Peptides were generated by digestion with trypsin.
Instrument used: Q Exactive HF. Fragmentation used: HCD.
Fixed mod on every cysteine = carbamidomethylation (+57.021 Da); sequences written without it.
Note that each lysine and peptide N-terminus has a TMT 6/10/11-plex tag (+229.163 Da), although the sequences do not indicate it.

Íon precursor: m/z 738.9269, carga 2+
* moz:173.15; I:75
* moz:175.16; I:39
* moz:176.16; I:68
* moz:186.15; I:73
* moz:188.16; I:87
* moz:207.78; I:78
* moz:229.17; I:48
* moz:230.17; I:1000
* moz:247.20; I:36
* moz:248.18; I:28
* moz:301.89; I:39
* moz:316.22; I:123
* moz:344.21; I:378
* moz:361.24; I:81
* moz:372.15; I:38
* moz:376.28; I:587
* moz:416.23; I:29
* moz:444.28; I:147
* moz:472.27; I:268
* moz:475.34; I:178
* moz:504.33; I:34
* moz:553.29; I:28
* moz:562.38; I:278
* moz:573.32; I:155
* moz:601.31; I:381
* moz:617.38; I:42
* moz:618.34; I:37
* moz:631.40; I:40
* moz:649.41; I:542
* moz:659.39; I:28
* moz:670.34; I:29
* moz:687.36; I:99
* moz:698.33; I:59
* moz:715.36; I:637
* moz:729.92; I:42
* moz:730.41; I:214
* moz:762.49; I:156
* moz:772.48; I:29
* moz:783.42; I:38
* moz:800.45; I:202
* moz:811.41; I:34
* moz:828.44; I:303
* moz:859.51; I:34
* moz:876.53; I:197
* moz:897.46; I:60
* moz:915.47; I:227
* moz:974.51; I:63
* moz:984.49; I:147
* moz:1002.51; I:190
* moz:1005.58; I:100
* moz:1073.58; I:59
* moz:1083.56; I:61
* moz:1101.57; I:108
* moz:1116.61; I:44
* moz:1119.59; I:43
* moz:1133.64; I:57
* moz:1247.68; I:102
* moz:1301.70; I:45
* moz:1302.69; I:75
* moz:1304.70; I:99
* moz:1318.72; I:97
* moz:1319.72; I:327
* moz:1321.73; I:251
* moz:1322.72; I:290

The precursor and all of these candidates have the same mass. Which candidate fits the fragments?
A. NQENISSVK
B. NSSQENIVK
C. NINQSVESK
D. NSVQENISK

Choice A, NQENISSVK. The b and y ion matches total 16 for A, 6 for B, 4 for C and 4 for D.

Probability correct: 99%
Explained peaks: intact tag at 230.17; b4 at 715.36; y1 at 376.28; y4 at 649.41; b3 at 601.31; b1 at 344.21; b5 at 828.44; y3 at 562.38; b2 at 472.27; b6 at 915.47; precursor-NH3++ at 730.41; a5 at 800.45; y6 at 876.53; b7 at 1002.51; y2 at 475.34; y5 at 762.49; a3 at 573.32; a2 at 444.28; b7-H2O at 984.49; a1 at 316.22; b8 at 1101.57; y7 at 1005.58; a4 at 687.36; a7 at 974.51; b8-H2O at 1083.56; b6-H2O at 897.46; a8 at 1073.58; b4-NH3 at 698.33; y8 at 1133.64; y8-NH3 at 1116.61; precursor-H2O++ at 729.92; y4-H2O at 631.40; int. QEN at 372.15; y6-NH3 at 859.51; b5-NH3 at 811.41